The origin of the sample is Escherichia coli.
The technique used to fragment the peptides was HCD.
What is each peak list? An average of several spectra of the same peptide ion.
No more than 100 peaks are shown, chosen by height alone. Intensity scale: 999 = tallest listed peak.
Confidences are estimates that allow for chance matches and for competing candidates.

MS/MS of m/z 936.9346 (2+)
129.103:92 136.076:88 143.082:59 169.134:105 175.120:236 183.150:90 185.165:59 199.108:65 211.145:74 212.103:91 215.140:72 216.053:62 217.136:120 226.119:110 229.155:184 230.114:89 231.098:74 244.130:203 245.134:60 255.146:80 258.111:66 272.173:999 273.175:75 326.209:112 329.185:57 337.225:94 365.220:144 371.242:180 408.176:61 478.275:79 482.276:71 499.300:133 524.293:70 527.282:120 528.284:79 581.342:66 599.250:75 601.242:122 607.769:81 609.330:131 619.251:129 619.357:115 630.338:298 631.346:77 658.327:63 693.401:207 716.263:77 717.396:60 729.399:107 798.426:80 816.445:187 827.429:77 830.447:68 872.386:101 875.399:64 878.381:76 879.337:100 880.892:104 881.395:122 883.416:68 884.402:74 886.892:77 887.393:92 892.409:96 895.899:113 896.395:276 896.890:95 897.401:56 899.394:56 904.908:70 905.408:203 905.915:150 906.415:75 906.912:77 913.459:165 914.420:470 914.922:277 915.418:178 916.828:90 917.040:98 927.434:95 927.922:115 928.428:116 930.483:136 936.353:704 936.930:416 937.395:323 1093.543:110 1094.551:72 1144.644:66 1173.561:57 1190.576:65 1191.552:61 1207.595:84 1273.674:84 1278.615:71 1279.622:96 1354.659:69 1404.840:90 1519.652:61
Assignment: LMTE(+43.99)FNYNSVMQVPR - confident, 98%
Molecular formula: C81H125N21O26S2
Monoisotopic mass: 1871.8546 Da
Explained intensity: 32%
From protein: Large ribosomal subunit protein uL5 (rplE, P62399)
Annotated peaks: y2 at 272.173; p^2+ at 936.930; y5 at 630.338; y1 at 175.120; y7 at 816.445; y3 at 371.242; y8-NH3 at 913.459; y8 at 930.483; y4 at 499.300; a2 at 217.136; p-H2O^2+ iso1 at 928.428; p-H2O^2+ at 927.922; y9 at 1093.543; y6 at 729.399; Y immonium at 136.076; y10 at 1207.595; y7-H2O at 798.426; y2-NH3 at 255.146; y5 iso1 at 631.346; y2 iso1 at 273.175; y9 iso1 at 1094.551; y4-NH3 at 482.276; y11 at 1354.659; y10-NH3 at 1190.576